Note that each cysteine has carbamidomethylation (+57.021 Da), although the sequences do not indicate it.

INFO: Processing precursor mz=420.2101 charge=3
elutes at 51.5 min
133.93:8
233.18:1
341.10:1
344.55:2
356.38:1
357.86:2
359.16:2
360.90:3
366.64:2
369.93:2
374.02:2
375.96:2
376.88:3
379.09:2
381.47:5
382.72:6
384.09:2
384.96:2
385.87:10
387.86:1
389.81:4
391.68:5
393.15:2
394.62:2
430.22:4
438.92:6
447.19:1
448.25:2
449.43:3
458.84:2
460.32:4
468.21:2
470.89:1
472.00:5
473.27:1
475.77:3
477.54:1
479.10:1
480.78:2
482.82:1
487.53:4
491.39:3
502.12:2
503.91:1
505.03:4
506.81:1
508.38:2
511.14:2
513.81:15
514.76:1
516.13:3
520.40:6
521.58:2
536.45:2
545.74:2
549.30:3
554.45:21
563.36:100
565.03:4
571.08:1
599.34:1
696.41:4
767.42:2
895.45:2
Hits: {"DDKAPKIEEVD": "99%"}
PTMs: none; Molecular formula: C53H87N13O22; Theoretical neutral mass: 1257.6089 Da; Error: -0.3 ppm; Share of listed intensity explained: 52%; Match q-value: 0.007; Source protein: Heat shock protein 90 homolog (swo1, P41887); Location: 232-242; Observed mass: 1257.608 Da; Order not shown by the fragments: D1-A4, P5-I7
Ions assigned: y1 = 133.93; y4 = 491.39; b4 = 430.22; b8++ = 449.43; b9++ = 513.81; b10++ = 563.36; b10-H2O++ = 554.45

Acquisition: The origin of the sample is Schizosaccharomyces pombe OY26. The sample: strain: oy26; material: whole cell lysate; extract: in-gel digest with AspN. Protease: Asp-N. Instrument: LTQ Orbitrap Elite (fragmentation by CID). Fragment m/z values are accurate only to about 0.5.